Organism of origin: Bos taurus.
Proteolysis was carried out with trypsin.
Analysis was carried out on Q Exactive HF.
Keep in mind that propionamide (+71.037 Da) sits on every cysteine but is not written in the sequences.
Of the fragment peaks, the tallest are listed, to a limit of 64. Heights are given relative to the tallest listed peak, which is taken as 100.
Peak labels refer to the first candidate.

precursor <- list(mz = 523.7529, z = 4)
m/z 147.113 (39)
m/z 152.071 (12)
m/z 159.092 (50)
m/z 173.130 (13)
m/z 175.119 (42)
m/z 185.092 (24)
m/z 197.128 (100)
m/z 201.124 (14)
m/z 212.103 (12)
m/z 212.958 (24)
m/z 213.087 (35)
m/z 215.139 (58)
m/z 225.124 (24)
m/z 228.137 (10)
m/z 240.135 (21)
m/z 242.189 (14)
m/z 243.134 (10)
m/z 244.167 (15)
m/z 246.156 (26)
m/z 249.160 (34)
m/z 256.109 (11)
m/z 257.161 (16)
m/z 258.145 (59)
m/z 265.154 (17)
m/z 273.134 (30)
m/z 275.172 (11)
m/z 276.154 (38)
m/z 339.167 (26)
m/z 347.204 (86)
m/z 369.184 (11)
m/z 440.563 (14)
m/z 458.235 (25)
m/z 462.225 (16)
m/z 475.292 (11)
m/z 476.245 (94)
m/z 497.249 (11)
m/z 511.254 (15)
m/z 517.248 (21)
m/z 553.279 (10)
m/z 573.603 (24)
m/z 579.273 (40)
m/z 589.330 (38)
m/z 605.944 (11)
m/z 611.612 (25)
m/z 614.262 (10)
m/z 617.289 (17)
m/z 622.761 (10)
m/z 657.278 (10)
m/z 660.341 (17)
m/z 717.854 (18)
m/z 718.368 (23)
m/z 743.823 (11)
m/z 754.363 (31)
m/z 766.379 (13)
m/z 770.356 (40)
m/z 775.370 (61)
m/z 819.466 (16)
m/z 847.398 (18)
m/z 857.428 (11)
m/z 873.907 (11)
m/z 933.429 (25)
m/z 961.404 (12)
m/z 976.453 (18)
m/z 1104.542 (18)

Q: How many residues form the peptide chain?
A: Length: 17 residues.

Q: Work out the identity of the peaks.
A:
175.119 → y1 +R
246.156 → y2 +A
347.204 → y3 +T
476.245 → y4 +E
589.330 → y5 +L
718.368 → y6 +E
976.453 → y8 +EE
1104.542 → y9 +K
660.341 → y11^2 +SK
440.563 → y11^3
717.854 → y12^2 +D
775.370 → y13^2 +D
517.248 → y13^3
579.273 → y14^3 +W
617.289 → y15^3 +N
243.134 → b2 +EL
458.235 → y4-18
225.124 → b2-18
339.167 → b3-18
743.823 → b12-17^2
215.139 → a2
240.135 → int KE-18
258.145 → int KE
159.092 → imm(W)

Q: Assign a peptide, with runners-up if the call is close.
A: ELNWDDSKKEEELETAR (almost certain, 99%)

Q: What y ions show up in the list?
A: y1, y2, y3, y4, y5, y6, y8, y9, y11, y12, y13, y14 and y15.

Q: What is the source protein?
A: Glycerol-3-phosphate dehydrogenase, mitochondrial (GPD2, A6QLU1), residues 580 to 596.

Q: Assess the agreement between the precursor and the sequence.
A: The calculated m/z comes out at 523.7512, for an error of +3.3 ppm.